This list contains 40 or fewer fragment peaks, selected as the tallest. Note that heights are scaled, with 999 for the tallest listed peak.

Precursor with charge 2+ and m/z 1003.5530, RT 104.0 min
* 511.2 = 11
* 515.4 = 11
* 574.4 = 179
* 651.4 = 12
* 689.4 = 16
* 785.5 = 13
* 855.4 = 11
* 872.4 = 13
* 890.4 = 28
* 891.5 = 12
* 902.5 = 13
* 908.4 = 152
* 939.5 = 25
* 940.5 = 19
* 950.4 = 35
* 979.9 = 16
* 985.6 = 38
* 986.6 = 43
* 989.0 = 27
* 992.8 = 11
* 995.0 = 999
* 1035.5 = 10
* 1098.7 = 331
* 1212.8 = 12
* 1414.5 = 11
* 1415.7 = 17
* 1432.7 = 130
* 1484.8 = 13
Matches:
1. ETYKEGSIPVNVDGGLLSK: 0.90
Mods: none
Chemical formula: C88H144N22O31
Theoretical neutral mass: 2005.0368 Da
Precursor mass error: +27.2 ppm
Protein match: propanoyl-CoA C-acyltransferase (dsmv_3735, S7VE61)
Protein positions: 317-335
Organism: Desulfococcus multivorans
Matched peaks:
mz,ion
995.0,precursor-H2O(2+)
1098.7,y11
574.4,y6
908.4,b8
1432.7,b13
890.4,b8-H2O
939.5,y18(2+)
689.4,y7

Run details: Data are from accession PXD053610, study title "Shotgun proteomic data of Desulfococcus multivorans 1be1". Organism of origin: Desulfococcus multivorans DSM 2059. Experimental condition: strain: 1be1 (DSM 2059); material: cells; extract: whole-cell lysate, tryptic digest (soluble proteins, shotgun). Proteolytic enzyme: trypsin. Acquisition was done on Bruker Daltonics amaZon series. MS2 resolution: low (0.5 m/z tolerance).